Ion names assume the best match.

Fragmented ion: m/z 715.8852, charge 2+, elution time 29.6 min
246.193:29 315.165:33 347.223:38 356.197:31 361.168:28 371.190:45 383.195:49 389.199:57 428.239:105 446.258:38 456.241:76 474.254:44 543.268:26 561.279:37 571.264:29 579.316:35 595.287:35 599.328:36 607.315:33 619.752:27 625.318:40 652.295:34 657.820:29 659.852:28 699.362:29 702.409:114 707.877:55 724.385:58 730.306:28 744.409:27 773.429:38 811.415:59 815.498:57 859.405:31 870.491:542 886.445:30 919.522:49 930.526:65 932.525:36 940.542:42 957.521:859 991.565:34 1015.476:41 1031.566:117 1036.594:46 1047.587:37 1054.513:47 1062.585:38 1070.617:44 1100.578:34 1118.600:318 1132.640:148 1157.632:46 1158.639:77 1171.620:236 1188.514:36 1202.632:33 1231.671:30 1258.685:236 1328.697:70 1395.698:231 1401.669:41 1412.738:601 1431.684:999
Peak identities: 702.409 -> y6, 773.429 -> y7 +A, 870.491 -> y8 +P, 957.521 -> y9 +S, 1070.617 -> y10 +I, 1157.632 -> y11 +S, 579.316 -> y11^2+, 1258.685 -> y12 +T, 361.168 -> b4, 474.254 -> b5 +I, 561.279 -> b6 +S, 456.241 -> b5-18, 543.268 -> b6-18, 446.258 -> a5, 389.199 -> internal TSIS, 625.318 -> internal PADLEV
Putative IDs: {"TATSISPADLEVVK": 0.99}
PTMs: none
Formula: C62H107N15O23
Mass error: -7.4 ppm
Cleavages seen: 7 of 13
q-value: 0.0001
Taxon: Periconia digitata
Residues whose order the peaks leave open: T1-A2, D9-K14

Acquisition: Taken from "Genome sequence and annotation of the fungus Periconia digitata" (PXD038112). Sample source (organism): Periconia digitata. Proteomic data were generated to support genome annotation of the fungus Periconia digitata, grown in several liquid media. Mycelium proteins were extracted sequentially with different buffers and analysed by LC-MS/MS. The digestion used trypsin. Instrument = timsTOF Pro.